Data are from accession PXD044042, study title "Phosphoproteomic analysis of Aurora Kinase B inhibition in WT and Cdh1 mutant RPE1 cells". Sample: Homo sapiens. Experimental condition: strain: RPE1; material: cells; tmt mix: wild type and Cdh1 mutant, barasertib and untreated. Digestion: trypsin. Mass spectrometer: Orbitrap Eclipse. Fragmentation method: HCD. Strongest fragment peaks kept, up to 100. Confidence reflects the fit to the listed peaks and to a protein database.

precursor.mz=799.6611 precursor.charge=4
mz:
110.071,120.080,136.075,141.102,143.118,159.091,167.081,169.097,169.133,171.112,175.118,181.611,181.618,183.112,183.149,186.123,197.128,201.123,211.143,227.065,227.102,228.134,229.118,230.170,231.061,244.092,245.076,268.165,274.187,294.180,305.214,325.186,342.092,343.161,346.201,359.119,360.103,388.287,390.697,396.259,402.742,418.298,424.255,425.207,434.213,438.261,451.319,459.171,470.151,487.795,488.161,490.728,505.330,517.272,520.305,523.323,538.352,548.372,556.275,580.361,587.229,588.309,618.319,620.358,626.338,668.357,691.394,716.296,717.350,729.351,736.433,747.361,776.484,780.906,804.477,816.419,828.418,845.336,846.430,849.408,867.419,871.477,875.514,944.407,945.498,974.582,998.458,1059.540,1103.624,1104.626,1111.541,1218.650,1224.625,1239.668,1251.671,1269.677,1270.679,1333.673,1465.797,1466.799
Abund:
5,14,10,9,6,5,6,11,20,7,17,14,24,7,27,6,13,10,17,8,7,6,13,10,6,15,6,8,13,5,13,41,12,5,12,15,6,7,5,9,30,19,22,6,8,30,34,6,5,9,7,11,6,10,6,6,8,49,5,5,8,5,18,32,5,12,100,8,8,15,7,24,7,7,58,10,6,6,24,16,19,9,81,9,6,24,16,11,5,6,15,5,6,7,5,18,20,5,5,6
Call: (+304.21)-SQMESMLISGYALNC(+57.02)VVGSQGMPK(+304.21) (confidence 0.90)
PTMs: a TMTpro tag on the N-terminus, carbamidomethylation on C15 and a TMTpro tag on K24 | Calculated mass: 3194.6093 Da | Intensity explained: 14% | Bond coverage: 8 of 23 | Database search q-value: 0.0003 | Species: Homo sapiens | Measured neutral mass: 3194.615 Da | Order not shown by the fragments: S1-Q2, M3-S5, S9-Q20, G21-M22
Peak annotations: 136.075 -> Y immonium | 305.214 -> tag ion | 451.319 -> y1 | 520.305 -> b2 | 548.372 -> y2 | 736.433 -> y4 | 849.408 -> b5-H2O | 867.419 -> b5 | 998.458 -> b6 | 1111.541 -> b7 | 1224.625 -> b8